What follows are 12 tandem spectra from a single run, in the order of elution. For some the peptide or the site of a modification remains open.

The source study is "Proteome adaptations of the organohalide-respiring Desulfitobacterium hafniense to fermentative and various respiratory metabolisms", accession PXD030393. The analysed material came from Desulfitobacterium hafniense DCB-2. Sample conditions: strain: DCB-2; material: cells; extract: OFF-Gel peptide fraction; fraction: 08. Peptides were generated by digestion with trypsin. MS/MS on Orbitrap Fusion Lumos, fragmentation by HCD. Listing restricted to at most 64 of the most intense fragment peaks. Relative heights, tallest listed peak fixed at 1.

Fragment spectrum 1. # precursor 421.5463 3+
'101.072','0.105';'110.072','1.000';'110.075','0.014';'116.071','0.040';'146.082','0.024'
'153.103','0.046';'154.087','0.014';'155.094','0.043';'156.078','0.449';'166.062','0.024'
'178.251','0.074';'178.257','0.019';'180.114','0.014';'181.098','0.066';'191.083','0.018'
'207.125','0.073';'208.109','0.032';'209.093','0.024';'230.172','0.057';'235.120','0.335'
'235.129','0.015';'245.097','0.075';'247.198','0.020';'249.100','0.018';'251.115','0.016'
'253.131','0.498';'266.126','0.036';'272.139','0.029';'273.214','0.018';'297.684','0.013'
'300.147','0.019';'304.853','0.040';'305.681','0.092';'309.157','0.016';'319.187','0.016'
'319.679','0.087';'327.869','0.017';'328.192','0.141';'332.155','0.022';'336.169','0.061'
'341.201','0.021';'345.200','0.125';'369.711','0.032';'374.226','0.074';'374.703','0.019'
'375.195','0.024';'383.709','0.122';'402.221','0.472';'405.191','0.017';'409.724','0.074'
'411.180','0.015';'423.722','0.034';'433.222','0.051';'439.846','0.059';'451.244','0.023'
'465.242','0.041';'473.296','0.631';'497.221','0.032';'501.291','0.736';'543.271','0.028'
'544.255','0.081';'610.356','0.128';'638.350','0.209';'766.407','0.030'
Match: [TMT6plex]-DGVHQPM[Oxidation]PH
P(correct): 0.90
Alternatives: [TMT6plex]-DGVHQP[Oxidation]MPH (0.05)
These differ only in where the modification sits.
Fragment matches (top candidate): {"Q immonium": 101.072, "H immonium": 110.072, "y1": 156.078, "intact tag": 230.172, "y2-H2O": 235.120, "int(PM[Oxidation])": 245.097, "y2": 253.131, "int(HQ)": 266.126, "b4^2": 319.679, "y3-CH4SO": 336.169, "b1": 345.200, "a2": 374.226, "b5-H2O^2": 374.703, "b5-NH3^2": 375.195, "b5^2": 383.709, "b2": 402.221, "b6-NH3^2": 423.722, "y4-CH4SO": 433.222, "a3": 473.296, "y4": 497.221, "b3": 501.291, "a4": 610.356, "b4": 638.350, "b5": 766.407}

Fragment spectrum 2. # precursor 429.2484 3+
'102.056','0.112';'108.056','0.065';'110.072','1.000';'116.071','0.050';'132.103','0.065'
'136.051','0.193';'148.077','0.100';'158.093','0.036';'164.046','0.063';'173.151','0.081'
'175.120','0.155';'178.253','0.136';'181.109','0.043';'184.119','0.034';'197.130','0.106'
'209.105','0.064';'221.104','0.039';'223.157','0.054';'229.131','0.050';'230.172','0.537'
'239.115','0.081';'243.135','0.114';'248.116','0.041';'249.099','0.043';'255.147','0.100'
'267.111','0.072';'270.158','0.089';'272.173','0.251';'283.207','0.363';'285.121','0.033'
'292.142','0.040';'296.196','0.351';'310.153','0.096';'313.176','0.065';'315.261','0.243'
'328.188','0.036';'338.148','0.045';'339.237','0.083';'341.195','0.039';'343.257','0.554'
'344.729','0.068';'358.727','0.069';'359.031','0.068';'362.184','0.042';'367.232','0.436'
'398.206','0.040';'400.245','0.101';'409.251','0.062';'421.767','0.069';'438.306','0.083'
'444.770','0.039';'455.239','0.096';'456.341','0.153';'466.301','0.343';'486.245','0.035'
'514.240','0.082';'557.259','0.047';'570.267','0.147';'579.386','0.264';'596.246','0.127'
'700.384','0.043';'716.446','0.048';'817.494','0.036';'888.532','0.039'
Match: [TMT6plex]-HVLHTAHEL
P(correct): 0.99
Fragment matches: {"E immonium": 102.056, "H immonium": 110.072, "y1": 132.103, "b1^2": 184.119, "intact tag": 230.172, "y2-H2O": 243.135, "int(HTA-H2O)": 292.142, "int(HTA)": 310.153, "int(AHE)": 338.148, "a1": 339.237, "b4^2": 358.727, "b1": 367.232, "y3": 398.206, "b5-H2O^2": 400.245, "b5^2": 409.251, "a2": 438.306, "b6^2": 444.770, "b2": 466.301, "b3": 579.386, "b4": 716.446, "b5": 817.494, "b6": 888.532}

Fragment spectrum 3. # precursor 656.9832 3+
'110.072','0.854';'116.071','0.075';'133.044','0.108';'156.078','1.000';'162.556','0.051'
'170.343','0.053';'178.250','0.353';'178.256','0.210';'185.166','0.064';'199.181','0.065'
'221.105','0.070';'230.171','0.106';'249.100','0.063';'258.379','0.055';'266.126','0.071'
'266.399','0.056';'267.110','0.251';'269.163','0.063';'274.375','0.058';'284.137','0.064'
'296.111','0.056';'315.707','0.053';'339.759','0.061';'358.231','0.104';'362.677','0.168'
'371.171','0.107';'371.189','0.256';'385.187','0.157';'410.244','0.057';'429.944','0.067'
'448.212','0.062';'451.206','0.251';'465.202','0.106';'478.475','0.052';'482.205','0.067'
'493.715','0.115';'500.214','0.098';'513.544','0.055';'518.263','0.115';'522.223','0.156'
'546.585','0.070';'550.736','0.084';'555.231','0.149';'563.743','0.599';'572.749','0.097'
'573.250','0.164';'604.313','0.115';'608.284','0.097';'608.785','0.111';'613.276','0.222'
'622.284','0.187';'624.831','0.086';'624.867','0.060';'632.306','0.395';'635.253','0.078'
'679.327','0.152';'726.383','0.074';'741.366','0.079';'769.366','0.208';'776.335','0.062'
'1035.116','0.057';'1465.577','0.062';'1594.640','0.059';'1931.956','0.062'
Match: [TMT6plex]-QC[Carbamidomethyl]NHC[Carbamidomethyl]GGTVLIESQH
P(correct): 0.99
Fragment matches: {"H immonium": 110.072, "C(cam) immonium": 133.044, "y1": 156.078, "intact tag": 230.171, "y2-H2O": 266.126, "y2-NH3": 267.110, "y2": 284.137, "b1": 358.231, "y3": 371.171, "b4^2": 385.187, "b5^2": 465.202, "y4-H2O": 482.205, "b6^2": 493.715, "y4": 500.214, "b2": 518.263, "b7^2": 522.223, "b8-H2O^2": 563.743, "b8^2": 572.749, "a3": 604.313, "b9-H2O^2": 613.276, "b9^2": 622.284, "b3": 632.306, "y6": 726.383, "a4": 741.366, "b4": 769.366}

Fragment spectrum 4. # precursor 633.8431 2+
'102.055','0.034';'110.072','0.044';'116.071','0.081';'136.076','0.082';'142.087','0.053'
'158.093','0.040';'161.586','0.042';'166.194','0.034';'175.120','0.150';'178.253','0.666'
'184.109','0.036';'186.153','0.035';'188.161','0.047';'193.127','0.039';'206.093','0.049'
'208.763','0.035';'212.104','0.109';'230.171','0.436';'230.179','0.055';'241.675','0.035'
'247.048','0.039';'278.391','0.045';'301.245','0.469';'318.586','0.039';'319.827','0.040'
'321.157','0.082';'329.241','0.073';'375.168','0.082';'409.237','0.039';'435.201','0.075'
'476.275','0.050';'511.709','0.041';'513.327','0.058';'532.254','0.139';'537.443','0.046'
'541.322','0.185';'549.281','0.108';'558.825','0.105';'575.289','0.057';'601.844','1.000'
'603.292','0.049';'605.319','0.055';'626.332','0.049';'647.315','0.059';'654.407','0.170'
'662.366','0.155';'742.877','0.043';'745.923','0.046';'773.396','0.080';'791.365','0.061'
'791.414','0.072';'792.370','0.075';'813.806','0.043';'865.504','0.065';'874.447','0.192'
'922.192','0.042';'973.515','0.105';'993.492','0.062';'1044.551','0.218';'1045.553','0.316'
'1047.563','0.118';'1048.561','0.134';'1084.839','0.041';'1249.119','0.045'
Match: [TMT6plex]-VM[Oxidation]ELPNYR
P(correct): 0.99
Fragment matches: {"E immonium": 102.055, "Y immonium": 136.076, "y1-NH3": 158.093, "y1": 175.120, "intact tag": 230.171, "a1": 301.245, "y2-NH3": 321.157, "b1": 329.241, "int(PNY)": 375.168, "y3-NH3": 435.201, "b2": 476.275, "y4-NH3": 532.254, "b3-CH4SO": 541.322, "y4": 549.281, "prec-CH4SO^2": 601.844, "b3": 605.319, "b4-CH4SO": 654.407, "y5": 662.366, "y6-H2O": 773.396, "y6": 791.414, "b6-CH4SO": 865.504, "y7-CH4SO": 874.447}

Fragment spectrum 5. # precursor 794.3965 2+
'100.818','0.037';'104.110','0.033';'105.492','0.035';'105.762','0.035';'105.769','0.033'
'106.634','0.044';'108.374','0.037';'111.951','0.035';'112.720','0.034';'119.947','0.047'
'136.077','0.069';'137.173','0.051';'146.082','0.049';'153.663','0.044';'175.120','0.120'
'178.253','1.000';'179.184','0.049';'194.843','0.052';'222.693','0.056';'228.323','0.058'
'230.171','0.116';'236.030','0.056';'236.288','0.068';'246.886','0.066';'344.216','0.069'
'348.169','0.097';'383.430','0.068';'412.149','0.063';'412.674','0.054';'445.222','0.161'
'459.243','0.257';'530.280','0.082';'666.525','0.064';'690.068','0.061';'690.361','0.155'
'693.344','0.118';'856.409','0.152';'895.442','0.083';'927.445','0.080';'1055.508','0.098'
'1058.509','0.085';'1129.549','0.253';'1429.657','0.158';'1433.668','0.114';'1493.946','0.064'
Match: [TMT6plex]-NDAYYAQAPW[Trp->Kynurenin]R
P(correct): 0.90
Fragment matches: {"Y immonium": 136.077, "y1": 175.120, "intact tag": 230.171, "b1": 344.216, "y2-NH3": 348.169, "y3-NH3": 445.222, "b2": 459.243, "b3": 530.280, "b4": 693.344, "b5": 856.409, "y7": 895.442, "b6": 927.445, "b7": 1055.508, "y8": 1058.509, "y9": 1129.549}

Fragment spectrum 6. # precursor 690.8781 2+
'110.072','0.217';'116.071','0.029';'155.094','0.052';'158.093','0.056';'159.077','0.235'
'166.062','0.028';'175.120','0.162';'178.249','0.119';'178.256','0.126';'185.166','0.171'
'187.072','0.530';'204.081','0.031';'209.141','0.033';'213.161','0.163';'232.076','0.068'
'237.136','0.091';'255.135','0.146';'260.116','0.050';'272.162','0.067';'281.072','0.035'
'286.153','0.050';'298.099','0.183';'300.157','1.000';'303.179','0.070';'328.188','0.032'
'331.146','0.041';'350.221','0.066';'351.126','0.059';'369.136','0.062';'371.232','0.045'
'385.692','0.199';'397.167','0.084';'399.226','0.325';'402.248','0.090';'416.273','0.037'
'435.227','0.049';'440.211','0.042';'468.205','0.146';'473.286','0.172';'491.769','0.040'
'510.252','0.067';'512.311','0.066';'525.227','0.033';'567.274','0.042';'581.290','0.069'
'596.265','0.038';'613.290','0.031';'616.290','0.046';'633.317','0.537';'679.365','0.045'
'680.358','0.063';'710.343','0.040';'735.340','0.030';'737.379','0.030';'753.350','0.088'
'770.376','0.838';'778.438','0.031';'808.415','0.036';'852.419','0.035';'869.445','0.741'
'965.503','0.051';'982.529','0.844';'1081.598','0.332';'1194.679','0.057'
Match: DALVLVHC[Carbamidomethyl]AVGAR
P(correct): 0.99
Fragment matches: {"H immonium": 110.072, "y1-NH3": 158.093, "a2": 159.077, "y1": 175.120, "int(LV-CO)": 185.166, "b2": 187.072, "int(C[Carbamidomethyl]A-CO)": 204.081, "int(VH-CO)": 209.141, "int(LV)": 213.161, "int(C[Carbamidomethyl]A)": 232.076, "int(VH)": 237.136, "a3": 272.162, "y3-NH3": 286.153, "int(HC[Carbamidomethyl])": 298.099, "b3": 300.157, "y3": 303.179, "int(C[Carbamidomethyl]AV)": 331.146, "int(LVH)": 350.221, "int(HC[Carbamidomethyl]A)": 369.136, "a4": 371.232, "y7^2": 385.692, "int(VHC[Carbamidomethyl])": 397.167, "b4": 399.226, "y4": 402.248, "y8^2": 435.227, "int(VHC[Carbamidomethyl]A)": 468.205, "y5": 473.286, "y9^2": 491.769, "int(LVHC[Carbamidomethyl])": 510.252, "b5": 512.311, "y6-NH3": 616.290, "y6": 633.317, "y7-NH3": 753.350, "y7": 770.376, "y8-NH3": 852.419, "y8": 869.445, "y9-NH3": 965.503, "y9": 982.529, "y10": 1081.598, "y11": 1194.679}

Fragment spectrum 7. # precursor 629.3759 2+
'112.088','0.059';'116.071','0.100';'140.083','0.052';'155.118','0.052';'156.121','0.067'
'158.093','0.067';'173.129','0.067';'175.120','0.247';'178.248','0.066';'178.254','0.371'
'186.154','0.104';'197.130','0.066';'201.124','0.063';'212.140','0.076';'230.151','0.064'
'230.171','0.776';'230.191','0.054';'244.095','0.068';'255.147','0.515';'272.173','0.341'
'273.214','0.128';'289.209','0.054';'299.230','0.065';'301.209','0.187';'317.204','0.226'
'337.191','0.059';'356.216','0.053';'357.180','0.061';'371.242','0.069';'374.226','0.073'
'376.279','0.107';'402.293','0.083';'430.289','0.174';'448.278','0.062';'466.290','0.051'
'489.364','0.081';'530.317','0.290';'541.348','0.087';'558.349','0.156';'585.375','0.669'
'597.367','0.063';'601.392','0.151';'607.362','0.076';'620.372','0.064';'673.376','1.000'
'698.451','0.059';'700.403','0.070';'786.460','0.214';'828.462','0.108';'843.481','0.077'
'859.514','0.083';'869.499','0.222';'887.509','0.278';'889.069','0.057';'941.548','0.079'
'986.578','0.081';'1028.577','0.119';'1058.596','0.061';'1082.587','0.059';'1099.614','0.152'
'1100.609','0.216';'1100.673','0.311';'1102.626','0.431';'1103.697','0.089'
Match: [TMT6plex]-SIQDITVPR
P(correct): 0.99
Fragment matches: {"R-NH3 immonium": 112.088, "y1-NH3": 158.093, "int(TV-CO)": 173.129, "y1": 175.120, "int(VP)": 197.130, "int(TV)": 201.124, "intact tag": 230.171, "int(QD)": 244.095, "y2-NH3": 255.147, "y2": 272.173, "a1": 289.209, "b1": 317.204, "int(IQD)": 357.180, "y3": 371.242, "a2": 402.293, "b2": 430.289, "b3": 558.349, "y5": 585.375, "prec-H2O^2": 620.372, "b4": 673.376, "y6": 700.403, "b5": 786.460, "y7": 828.462, "a6": 859.514, "b6-H2O": 869.499, "b6": 887.509, "y8": 941.548, "b7": 986.578}

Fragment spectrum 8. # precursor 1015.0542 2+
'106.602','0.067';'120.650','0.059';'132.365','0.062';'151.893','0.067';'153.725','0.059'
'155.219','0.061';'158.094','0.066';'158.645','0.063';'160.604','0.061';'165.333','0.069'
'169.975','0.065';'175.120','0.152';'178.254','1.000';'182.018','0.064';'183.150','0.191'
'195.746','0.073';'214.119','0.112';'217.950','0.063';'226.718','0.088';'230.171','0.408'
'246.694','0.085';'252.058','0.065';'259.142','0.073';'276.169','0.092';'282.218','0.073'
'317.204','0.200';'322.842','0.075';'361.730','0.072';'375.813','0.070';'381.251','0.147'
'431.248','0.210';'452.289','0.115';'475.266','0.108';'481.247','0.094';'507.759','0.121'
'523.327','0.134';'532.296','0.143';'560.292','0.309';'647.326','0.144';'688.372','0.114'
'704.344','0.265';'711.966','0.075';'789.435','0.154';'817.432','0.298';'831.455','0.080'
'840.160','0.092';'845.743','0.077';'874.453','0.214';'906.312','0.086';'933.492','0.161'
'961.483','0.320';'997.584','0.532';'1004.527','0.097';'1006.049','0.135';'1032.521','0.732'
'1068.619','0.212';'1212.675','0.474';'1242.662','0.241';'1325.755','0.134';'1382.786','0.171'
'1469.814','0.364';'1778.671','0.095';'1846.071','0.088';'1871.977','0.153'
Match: [TMT6plex]-SNESGLGSAPIVAAAAQTR
P(correct): 0.99
Fragment matches: {"y1-NH3": 158.094, "y1": 175.120, "int(AAA)": 214.119, "intact tag": 230.171, "y2-NH3": 259.142, "y2": 276.169, "b1": 317.204, "int(APIV)": 381.251, "b2": 431.248, "int(PIVAA)": 452.289, "y4": 475.266, "int(PIVAAA)": 523.327, "a3": 532.296, "b3": 560.292, "b4": 647.326, "y7": 688.372, "b5": 704.344, "a6": 789.435, "b6": 817.432, "b7": 874.453, "a8": 933.492, "b8": 961.483, "y10": 997.584, "a9": 1004.527, "prec-H2O^2": 1006.049, "b9": 1032.521, "y11": 1068.619, "y13": 1212.675, "b11": 1242.662, "y14": 1325.755, "y15": 1382.786, "y16": 1469.814}

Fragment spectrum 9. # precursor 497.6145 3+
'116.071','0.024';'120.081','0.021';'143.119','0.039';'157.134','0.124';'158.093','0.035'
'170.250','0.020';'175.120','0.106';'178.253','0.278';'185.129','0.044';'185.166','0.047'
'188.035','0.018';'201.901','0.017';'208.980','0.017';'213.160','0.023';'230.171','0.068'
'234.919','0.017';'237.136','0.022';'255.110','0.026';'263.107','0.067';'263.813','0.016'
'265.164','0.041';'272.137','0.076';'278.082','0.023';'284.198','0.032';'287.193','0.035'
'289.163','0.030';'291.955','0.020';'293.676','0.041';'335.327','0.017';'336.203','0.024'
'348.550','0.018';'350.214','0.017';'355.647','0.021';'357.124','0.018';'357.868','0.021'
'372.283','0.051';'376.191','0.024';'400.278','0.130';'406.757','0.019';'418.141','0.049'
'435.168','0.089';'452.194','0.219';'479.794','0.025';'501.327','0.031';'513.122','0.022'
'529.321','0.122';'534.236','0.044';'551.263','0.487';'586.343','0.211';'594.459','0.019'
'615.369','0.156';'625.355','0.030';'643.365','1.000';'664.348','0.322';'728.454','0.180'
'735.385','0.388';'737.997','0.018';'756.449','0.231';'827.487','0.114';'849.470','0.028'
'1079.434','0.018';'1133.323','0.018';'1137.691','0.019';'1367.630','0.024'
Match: [TMT6plex]-GLEGGIALVM[Dioxidation]NR
P(correct): 0.90
Fragment matches: {"int(IA-CO)": 157.134, "y1-NH3": 158.093, "y1": 175.120, "int(IA)": 185.129, "int(LV-CO)": 185.166, "int(LV)": 213.160, "intact tag": 230.171, "int(VM[Dioxidation])": 263.107, "y2-NH3": 272.137, "int(M[Dioxidation]N)": 278.082, "int(ALV)": 284.198, "b1": 287.193, "y2": 289.163, "a2": 372.283, "int(LVM[Dioxidation])": 376.191, "b2": 400.278, "y3-NH3": 435.168, "y3": 452.194, "a3": 501.327, "b3": 529.321, "y4-NH3": 534.236, "y4": 551.263, "b4": 586.343, "a5": 615.369, "b5-H2O": 625.355, "b5": 643.365, "y5": 664.348, "a6": 728.454, "y6": 735.385, "b6": 756.449, "b7": 827.487}

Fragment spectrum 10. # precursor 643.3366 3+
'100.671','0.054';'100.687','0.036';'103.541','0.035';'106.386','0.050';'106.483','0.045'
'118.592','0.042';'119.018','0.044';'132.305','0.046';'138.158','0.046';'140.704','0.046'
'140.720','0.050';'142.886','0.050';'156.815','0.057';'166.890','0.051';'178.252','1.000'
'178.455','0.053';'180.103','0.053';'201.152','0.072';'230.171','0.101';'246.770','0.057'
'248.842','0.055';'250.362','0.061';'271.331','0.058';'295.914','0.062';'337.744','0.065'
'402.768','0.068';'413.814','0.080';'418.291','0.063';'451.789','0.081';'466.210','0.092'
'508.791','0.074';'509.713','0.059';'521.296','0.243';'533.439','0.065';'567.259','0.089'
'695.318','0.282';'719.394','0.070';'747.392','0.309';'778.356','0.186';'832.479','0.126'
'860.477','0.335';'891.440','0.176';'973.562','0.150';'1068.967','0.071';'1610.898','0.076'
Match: [TMT6plex]-YQPEIILM[Oxidation]GATAM[Dioxidation]GR
P(correct): 0.85
Fragment matches: {"intact tag": 230.171, "y4": 466.210, "b2": 521.296, "y5": 567.259, "y7": 695.318, "a4": 719.394, "b4": 747.392, "y8-CH4SO": 778.356, "a5": 832.479, "b5": 860.477, "y9-CH4SO": 891.440, "b6": 973.562}

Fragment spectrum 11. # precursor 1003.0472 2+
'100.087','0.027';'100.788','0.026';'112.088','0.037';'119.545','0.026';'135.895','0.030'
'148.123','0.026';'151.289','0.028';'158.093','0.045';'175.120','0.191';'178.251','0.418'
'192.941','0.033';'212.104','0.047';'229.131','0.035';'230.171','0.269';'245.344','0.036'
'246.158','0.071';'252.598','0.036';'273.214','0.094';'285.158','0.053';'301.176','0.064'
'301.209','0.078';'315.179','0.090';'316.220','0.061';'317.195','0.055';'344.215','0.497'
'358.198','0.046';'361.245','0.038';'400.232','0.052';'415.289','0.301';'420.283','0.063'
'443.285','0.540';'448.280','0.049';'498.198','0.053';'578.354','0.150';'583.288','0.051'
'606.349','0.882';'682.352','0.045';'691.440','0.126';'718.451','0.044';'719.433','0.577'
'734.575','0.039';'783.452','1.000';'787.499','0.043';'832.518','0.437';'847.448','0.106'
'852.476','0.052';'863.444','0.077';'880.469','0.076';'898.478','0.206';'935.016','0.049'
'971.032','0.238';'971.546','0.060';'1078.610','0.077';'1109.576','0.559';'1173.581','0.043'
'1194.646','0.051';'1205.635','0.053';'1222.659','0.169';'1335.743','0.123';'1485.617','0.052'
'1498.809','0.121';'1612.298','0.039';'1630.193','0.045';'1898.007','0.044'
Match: [TMT6plex]-NVYILPNN[Deamidated]GNIVM[Oxidation]AAR
P(correct): 0.80
Alternatives: [TMT6plex]-NVYILPN[Deamidated]NGNIVM[Oxidation]AAR (0.10)
Fragment matches (top candidate): {"R-NH3 immonium": 112.088, "y1-NH3": 158.093, "y1": 175.120, "int(PN)": 212.104, "y2-NH3": 229.131, "intact tag": 230.171, "y2": 246.158, "int(GNI)": 285.158, "a1": 316.220, "y3": 317.195, "b1": 344.215, "y4-CH4SO": 400.232, "a2": 415.289, "b2": 443.285, "int(PNN[Deamidated]GN)": 498.198, "a3": 578.354, "b3": 606.349, "a4": 691.440, "b4": 719.433, "y8-CH4SO": 783.452, "b5": 832.518, "y8": 847.448, "y9-CH4SO": 898.478, "y11-CH4SO": 1109.576, "y11": 1173.581, "y12-CH4SO": 1222.659, "y13-CH4SO": 1335.743, "y14-CH4SO": 1498.809}

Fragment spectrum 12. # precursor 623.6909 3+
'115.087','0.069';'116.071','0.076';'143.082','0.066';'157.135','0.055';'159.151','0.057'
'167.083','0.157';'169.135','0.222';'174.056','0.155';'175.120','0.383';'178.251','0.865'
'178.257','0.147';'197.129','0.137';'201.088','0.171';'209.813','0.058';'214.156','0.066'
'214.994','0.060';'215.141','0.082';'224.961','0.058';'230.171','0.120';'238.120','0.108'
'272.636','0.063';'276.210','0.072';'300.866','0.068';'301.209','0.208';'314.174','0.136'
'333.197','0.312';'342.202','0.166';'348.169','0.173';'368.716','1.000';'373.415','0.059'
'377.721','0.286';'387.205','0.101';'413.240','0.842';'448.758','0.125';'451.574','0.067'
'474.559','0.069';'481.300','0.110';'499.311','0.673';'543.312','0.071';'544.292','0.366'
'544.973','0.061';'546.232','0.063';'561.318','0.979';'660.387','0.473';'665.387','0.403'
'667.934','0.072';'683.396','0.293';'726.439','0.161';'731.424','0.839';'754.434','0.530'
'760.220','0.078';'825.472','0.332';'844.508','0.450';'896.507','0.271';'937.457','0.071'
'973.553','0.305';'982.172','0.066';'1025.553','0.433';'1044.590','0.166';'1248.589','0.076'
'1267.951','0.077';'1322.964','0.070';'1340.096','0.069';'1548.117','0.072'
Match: [TMT6plex]-APTPSAAAELAVPVW[Trp->Kynurenin]R
P(correct): 0.90
Fragment matches: {"int(AA-CO)": 115.087, "int(AA)": 143.082, "int(VP-CO)": 169.135, "y1": 175.120, "int(VP)": 197.129, "int(AE)": 201.088, "intact tag": 230.171, "b1": 301.209, "int(AEL)": 314.174, "y2-NH3": 348.169, "int(PVW[Trp->Kynurenin])": 387.205, "int(ELAV)": 413.240, "b3-H2O": 481.300, "b3": 499.311, "y4-NH3": 544.292, "y4": 561.318, "y5": 660.387, "b5-H2O": 665.387, "b5": 683.396, "a6": 726.439, "y6": 731.424, "b6": 754.434, "b7": 825.472, "y7": 844.508, "b8": 896.507, "y8": 973.553, "b9": 1025.553, "y9": 1044.590}